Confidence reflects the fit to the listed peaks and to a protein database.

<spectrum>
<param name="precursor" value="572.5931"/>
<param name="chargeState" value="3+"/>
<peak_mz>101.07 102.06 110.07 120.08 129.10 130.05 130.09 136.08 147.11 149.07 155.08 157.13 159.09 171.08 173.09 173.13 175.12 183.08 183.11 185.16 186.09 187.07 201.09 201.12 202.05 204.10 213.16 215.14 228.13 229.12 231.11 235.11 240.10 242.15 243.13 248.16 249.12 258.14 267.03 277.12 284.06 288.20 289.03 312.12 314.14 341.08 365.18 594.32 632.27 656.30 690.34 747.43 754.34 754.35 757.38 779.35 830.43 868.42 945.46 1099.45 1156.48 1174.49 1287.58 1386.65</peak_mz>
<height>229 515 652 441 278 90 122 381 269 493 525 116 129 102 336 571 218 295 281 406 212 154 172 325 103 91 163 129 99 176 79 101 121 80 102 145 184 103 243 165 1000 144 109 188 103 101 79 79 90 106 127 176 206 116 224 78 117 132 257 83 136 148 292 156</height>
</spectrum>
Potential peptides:
1. EAEVIEEHFYHQQG (confident)
Theoretical neutral mass: 1714.7587 Da | Protein match: Lamin-B1 isoform X1 (lmnb1, A0AC58GIK1) | Location: 563-576 | Stretches of unproven order: E1-A2, E6-H8, Y10-Q12, Q13-G14
Peak labels:
mz,ion
204.10,y2
632.27,y5
779.35,y6
1174.49,y9
1287.58,y10
1386.65,y11
201.09,b2
186.09,y2-H2O
187.07,y2-NH3
314.14,y3-H2O
1156.48,y9-H2O
183.08,b2-H2O
312.12,b3-H2O
102.06,a1
173.09,a2
101.07,immonium Q
110.07,immonium H
120.08,immonium F
136.08,immonium Y

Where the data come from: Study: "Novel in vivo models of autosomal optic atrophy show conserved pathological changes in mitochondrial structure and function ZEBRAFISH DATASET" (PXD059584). Species: Danio rerio. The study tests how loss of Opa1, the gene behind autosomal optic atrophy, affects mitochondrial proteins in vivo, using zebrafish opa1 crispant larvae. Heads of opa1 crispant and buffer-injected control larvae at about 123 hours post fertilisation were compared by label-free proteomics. Digestion of the proteins employed trypsin. MS/MS acquired on Q Exactive. Note that fragments of known charge are reported as if singly charged.